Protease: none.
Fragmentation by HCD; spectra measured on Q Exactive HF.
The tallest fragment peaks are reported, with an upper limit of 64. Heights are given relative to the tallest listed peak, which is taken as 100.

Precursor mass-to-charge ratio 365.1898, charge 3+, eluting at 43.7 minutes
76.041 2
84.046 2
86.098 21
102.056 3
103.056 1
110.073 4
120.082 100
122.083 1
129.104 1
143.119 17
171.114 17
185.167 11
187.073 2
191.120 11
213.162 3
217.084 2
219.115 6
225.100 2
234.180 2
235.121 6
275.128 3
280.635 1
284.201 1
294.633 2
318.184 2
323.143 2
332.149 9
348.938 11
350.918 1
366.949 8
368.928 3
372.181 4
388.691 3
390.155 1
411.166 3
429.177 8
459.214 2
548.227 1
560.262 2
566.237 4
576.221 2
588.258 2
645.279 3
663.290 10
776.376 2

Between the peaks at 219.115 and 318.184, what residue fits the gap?
The gap equals 99.069 and corresponds to valine (V), which has a residue mass of 99.068.

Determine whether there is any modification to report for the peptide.
No.

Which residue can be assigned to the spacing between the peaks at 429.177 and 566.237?
Difference 137.060, in line with histidine (H) (residue mass 137.059).

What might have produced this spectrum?
FAVLPHHSEG
Confidence in the match: very strong, 99%

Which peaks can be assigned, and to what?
{"76.041": "y1 +G", "429.177": "y4 +HSE", "566.237": "y5 +H", "663.290": "y6 +P", "332.149": "y6^2", "776.376": "y7 +L", "388.691": "y7^2", "219.115": "b2 +FA", "318.184": "b3 +V", "187.073": "y2-H2O", "411.166": "y4-H2O", "548.227": "y5-H2O", "645.279": "y6-H2O", "323.143": "y6-H2O^2", "191.120": "a2", "143.119": "int. AV-CO", "171.114": "int. AV", "185.167": "int. VL-CO", "213.162": "int. VL", "217.084": "int. SE", "225.100": "int. HS", "235.121": "int. PH", "275.128": "int. HH", "284.201": "int. AVL", "372.181": "int. PHH", "459.214": "int. PHHS", "588.258": "int. PHHSE", "84.046": "imm E-H2O", "86.098": "imm L/I", "102.056": "imm E", "110.073": "imm H", "120.082": "imm F"}

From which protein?
Extracellular matrix organizing protein FRAS1 (FRAS1, Q86XX4), residues 17 to 26.

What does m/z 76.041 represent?
m/z 76.041 is assigned as y1, that is, the last residue (G), charge 1+.

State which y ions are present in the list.
y1, y4, y5, y6 and y7.